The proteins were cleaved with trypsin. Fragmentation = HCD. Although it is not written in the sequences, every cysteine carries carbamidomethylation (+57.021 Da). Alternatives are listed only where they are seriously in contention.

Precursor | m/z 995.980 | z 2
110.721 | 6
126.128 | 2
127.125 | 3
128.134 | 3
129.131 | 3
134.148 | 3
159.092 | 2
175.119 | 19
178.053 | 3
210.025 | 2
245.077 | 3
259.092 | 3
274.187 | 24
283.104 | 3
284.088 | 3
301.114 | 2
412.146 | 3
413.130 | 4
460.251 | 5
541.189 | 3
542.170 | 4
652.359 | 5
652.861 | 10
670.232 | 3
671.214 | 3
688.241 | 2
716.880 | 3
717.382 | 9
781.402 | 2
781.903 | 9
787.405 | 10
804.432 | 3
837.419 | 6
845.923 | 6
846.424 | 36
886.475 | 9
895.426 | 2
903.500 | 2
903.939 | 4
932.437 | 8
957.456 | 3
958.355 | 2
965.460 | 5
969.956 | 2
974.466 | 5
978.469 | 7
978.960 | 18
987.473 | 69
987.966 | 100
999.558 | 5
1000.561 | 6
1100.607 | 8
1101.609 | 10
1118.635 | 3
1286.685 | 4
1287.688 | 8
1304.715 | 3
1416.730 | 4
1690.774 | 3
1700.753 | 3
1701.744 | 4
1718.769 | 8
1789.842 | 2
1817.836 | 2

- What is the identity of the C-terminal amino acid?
  R, that is, arginine.

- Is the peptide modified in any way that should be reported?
  No, there is none to report.

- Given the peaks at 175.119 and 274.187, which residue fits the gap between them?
  The residue mass of valine (V) is 99.068, which matches the gap of 99.068.

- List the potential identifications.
  QGDEEEWTIVSTRGEVR
How sure: 0.99

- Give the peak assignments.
  y1+ +R 175.119 | y2+ +V 274.187 | y4+ +GE 460.251 | y7+ +STR 804.432 | y8+ +V 903.500 | y11++ +WTI 652.359 | y12++ +E 716.880 | y13++ +E 781.402 | y14++ +E 845.923 | b3+ +QGD 301.114 | b6+ +EEE 688.241 | y7-NH3+ 787.405 | y8-NH3+ 886.475 | y9-NH3+ 999.558 | y10-NH3+ 1100.607 | y11-NH3+ 1286.685 | b3-H2O+ 283.104 | b3-NH3+ 284.088 | b4-H2O+ 412.146 | b4-NH3+ 413.130 | b5-H2O+ 541.189 | b5-NH3+ 542.170 | b6-H2O+ 670.232 | b6-NH3+ 671.214 | b15-NH3+ 1700.753 | DE internal 245.077 | EE internal 259.092 | Imm-W 159.092 | y9-NH3+ isotope 1000.561 | y10-NH3+ isotope 1101.609 | b15-NH3+ isotope 1701.744

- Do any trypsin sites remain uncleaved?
  The peptide has 1, after R13.

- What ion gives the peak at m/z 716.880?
  What appears at m/z 716.880 is y12++, namely the last 12 residues (EWTIVSTRGEVR), charge 2+.